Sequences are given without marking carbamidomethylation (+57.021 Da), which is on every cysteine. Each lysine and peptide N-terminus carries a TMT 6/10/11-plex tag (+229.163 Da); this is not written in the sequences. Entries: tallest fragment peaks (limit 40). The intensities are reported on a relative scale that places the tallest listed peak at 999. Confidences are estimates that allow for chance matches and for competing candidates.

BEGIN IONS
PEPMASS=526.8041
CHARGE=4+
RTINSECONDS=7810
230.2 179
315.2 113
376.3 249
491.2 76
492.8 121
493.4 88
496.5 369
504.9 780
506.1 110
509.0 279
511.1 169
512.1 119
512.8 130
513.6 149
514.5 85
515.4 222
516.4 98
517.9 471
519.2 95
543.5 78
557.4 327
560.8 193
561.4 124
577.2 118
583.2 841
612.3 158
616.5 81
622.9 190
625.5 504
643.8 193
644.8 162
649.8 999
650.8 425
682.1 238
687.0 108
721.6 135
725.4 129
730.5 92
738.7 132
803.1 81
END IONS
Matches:
  NRELLEEMQSLRK, probability 0.99
Modified residues: only the fixed ones
Molecular formula: C84[13C]8H160N24[15N]2O27S
Theoretical neutral mass: 2103.1876 Da
Error: -0.1 ppm
Intensity explained: 39%
Bond coverage: 10 of 12
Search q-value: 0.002
Protein match: Serine/threonine-protein kinase MRCK beta (Cdc42bpb, Q7TT50)
Residues: 918-930
Species: Mus musculus
Measured neutral mass: 2103.187 Da
Stretches of unproven order: N1-R2, L11-R12
Fragment assignments:
376.3: y1
496.5: y6²⁺
560.8: y7²⁺
625.5: y8²⁺
682.1: y9²⁺
738.7: y10²⁺
803.1: y11²⁺
315.2: b3²⁺
557.4: b7²⁺
622.9: b8²⁺
687.0: b9²⁺
730.5: b10²⁺
577.2: b12³⁺
515.4: y2-NH3
612.3: b3-NH3
725.4: b4-NH3
721.6: b10-H2O²⁺
492.8: b6²⁺ or y10³⁺
516.4: y2-NH3+i

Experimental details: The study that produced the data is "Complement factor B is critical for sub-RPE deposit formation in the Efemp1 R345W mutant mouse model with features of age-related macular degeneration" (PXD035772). Sampled organism(s): Mus musculus. Peptides were generated by digestion with trypsin. Fragment spectra were generated by CID and measured on Orbitrap Fusion Lumos. Fragment masses are of low resolution, good to about 0.5 m/z.